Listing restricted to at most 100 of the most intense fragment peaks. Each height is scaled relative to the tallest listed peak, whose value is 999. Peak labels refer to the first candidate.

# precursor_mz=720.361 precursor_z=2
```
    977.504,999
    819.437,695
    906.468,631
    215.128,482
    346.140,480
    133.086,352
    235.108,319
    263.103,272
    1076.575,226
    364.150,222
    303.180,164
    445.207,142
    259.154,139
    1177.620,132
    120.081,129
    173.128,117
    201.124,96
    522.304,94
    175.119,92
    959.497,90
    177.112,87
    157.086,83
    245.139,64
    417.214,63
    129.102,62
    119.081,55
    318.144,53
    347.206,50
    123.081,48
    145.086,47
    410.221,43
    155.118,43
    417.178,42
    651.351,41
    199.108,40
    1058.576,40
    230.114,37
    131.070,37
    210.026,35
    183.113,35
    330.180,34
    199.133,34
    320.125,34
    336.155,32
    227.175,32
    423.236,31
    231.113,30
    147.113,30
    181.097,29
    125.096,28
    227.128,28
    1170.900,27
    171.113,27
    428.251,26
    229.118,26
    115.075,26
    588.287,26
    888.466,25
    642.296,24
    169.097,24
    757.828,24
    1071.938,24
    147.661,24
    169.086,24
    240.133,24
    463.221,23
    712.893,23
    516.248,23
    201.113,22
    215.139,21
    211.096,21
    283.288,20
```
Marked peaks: y1 +R (175.119); y4 +FVT (522.304); y5 +E (651.351); y7 +PA (819.437); y7 2+ (410.221); y8 +S (906.468); y9 +A (977.504); y10 +V (1076.575); y11 +T (1177.620); b2 +DF (263.103); b3 +T (364.150); b4 +V (463.221); y8-H2O (888.466); y9-H2O (959.497); b3-H2O (346.140); b4-H2O (445.207); b5-H2O (516.248); a2 (235.108); a3 (336.155); int(PA) (169.097); int(VA) (171.113); int(TV-CO) (173.128); int(TV-H2O) (183.113); int(TV) (201.124); immonium F (120.081)
Matches: {"DFTVASPAEFVTR": "99%"}
Modified residues: none | Monoisotopic mass: 1438.7092 Da | Bond coverage: 8 of 12 | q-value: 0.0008

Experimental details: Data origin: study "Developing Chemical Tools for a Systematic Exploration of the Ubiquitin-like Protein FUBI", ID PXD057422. This one is from Homo sapiens. Experimental condition: strain: HEK293T; material: cell lysate pulldown; extract: neutravidin affinity pulldown. Proteins were proteolysed with trypsin. Recorded on Orbitrap Exploris 480. Fragment m/z values are singly charged equivalents where a charge could be assigned, and as recorded otherwise.